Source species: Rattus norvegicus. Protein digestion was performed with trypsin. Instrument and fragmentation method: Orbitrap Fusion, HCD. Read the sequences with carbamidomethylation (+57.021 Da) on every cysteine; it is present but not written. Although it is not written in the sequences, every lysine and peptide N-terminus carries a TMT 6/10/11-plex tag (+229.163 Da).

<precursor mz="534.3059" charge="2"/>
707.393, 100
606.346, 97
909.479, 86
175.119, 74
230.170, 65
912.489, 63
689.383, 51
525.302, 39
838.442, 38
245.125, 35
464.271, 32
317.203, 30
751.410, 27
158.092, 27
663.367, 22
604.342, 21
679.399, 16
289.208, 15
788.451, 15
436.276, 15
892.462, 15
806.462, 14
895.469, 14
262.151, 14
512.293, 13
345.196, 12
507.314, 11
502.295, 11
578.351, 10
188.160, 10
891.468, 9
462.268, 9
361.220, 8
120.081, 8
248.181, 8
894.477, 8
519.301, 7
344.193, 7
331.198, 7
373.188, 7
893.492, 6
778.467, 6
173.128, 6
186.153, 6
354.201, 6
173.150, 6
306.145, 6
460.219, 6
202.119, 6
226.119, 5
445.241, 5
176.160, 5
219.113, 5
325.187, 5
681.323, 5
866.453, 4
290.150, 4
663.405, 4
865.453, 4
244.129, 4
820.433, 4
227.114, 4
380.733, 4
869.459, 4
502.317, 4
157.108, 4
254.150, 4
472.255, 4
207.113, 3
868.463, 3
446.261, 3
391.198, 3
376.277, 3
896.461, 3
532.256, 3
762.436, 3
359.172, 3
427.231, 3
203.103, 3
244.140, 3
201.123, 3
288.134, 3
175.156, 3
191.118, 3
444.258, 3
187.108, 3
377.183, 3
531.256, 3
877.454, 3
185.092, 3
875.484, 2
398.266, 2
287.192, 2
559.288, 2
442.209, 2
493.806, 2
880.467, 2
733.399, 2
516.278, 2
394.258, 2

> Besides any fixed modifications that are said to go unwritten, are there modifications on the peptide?
No, none to report.

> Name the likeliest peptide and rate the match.
1. SFAATVSR, very strong

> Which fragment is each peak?
y1+ at 175.119, y2+ at 262.151, y3+ at 361.220, y4+ at 462.268, y6+ at 604.342, y7+ at 751.410, b1+ at 317.203, b2+ at 464.271, b4+ at 606.346, b5+ at 707.393, b6+ at 806.462, b7+ at 893.492, y1-H2O+ at 157.108, y1-NH3+ at 158.092, y2-H2O+ at 244.140, y2-NH3+ at 245.125, y3-NH3+ at 344.193, y4-H2O+ at 444.258, y4-NH3+ at 445.241, y5-NH3+ at 516.278, y7-H2O+ at 733.399, b2-H2O+ at 446.261, b5-H2O+ at 689.383, b6-H2O+ at 788.451, b7-H2O+ at 875.484, a1+ at 289.208, a2+ at 436.276, a3+ at 507.314, a4+ at 578.351, a5+ at 679.399, a6+ at 778.467, p-H2O++ at 525.302, internal TV-CO at 173.128, internal VS at 187.108, internal FA-CO at 191.118, internal TV at 201.123, internal FA at 219.113, internal AAT-H2O at 226.119, internal AAT at 244.129, internal FAA at 290.150, internal FAAT at 391.198, imm. F at 120.081, whole tag at 230.170